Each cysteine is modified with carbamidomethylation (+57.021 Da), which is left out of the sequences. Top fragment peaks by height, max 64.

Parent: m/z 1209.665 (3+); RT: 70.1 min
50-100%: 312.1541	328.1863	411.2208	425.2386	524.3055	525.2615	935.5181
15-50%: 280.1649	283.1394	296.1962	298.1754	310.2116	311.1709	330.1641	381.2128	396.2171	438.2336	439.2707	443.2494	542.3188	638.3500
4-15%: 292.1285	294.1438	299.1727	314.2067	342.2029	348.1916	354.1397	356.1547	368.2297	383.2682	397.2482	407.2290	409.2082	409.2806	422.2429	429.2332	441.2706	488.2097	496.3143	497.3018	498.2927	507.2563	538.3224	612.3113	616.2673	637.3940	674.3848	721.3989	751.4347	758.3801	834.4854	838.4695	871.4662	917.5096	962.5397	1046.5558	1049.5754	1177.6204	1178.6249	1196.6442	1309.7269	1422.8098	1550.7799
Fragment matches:
- 381.2128: y3
- 438.2336: y4
- 525.2615: y5
- 638.3500: y6
- 751.4347: y7
- 838.4695: y8
- 935.5181: y9
- 1177.6204: y11
- 1550.7799: y15
- 328.1863: b3
- 441.2706: b4
- 542.3188: b5
- 507.2563: y5-H2O
- 411.2208: y8-NH3 2+
- 917.5096: y9-H2O
- 1046.5558: y10-NH3
- 524.3055: b5-H2O
- 637.3940: b6-H2O
- 280.1649: int. PSL-H2O
- 283.1394: int. PGQ
- 292.1285: int. SGF
- 296.1962: int. LLS-H2O
- 298.1754: int. PSL
- 299.1727: int. GQL
- 310.2116: int. IPV
- 311.1709: int. PVN
- 312.1541: int. DLT-H2O
- 314.2067: int. LLS
- 330.1641: int. DLT
- 342.2029: int. LDL
- 348.1916: int. SFL
- 443.2494: int. LDLT
- 498.2927: int. PSLLS
- 1178.6249: y11 M+1
Best match: VLDLTIPVNKPGQLQSFLLSGTQNQPSLLSGFSK (confidence 90%)
Modifications: none; Matched intensity: 72%; Bond coverage: 12 of 33

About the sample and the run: enzyme=trypsin. Fragmentation: HCD.